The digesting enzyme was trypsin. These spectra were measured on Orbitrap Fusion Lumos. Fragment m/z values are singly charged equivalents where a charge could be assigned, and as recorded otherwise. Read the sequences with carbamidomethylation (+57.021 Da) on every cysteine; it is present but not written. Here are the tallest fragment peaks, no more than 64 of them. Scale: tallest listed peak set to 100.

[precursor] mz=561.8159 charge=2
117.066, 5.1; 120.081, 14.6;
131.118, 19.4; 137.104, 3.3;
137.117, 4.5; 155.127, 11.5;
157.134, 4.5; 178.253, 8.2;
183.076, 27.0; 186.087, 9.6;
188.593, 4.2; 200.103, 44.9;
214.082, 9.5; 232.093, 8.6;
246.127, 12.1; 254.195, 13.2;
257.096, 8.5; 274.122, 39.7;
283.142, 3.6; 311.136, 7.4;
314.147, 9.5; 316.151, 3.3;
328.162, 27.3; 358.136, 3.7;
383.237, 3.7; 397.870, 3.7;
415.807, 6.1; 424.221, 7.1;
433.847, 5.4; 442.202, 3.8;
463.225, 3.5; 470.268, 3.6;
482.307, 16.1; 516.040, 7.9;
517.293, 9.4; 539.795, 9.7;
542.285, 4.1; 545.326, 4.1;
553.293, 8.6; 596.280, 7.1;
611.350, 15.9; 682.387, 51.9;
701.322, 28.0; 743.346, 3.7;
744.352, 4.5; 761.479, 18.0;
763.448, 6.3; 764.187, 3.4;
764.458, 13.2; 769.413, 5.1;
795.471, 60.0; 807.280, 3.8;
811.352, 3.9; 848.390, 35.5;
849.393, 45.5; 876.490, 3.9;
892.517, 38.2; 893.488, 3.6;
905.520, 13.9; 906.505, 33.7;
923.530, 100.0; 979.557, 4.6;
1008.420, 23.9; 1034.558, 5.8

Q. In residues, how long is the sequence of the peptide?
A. 10 residues long.

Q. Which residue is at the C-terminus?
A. Lysine [K].

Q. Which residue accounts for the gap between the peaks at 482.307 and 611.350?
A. Spacing 129.043 -> glutamate (E), residue mass 129.043.

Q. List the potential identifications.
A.
* AQQLAEVEVK[Label:13C(6)15N(2)] (99%)

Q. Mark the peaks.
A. y1-H2O (137.117), y1 (155.127), b2-NH3 (183.076), b2 (200.103), y2 (254.195), b3-NH3 (311.136), b3 (328.162), y3 (383.237), b4-NH3 (424.221), y4 (482.307), y9-H2O^2 (517.293), y5 (611.350), y6 (682.387), y7 (795.471), y8-H2O (905.520), y8-NH3 (906.505), y8 (923.530), y9-NH3 (1034.558)

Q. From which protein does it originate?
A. Major vault protein (MVP, Q14764), residues 784 to 793.

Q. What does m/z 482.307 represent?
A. m/z 482.307 = y4; the last 4 residues (VEVK), charge 1+.

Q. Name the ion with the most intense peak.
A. What appears at m/z 923.530 is y8, namely the last 8 residues (QLAEVEVK), charge 1+.

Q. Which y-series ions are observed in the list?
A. y1, y2, y3, y4, y5, y6, y7 and y8.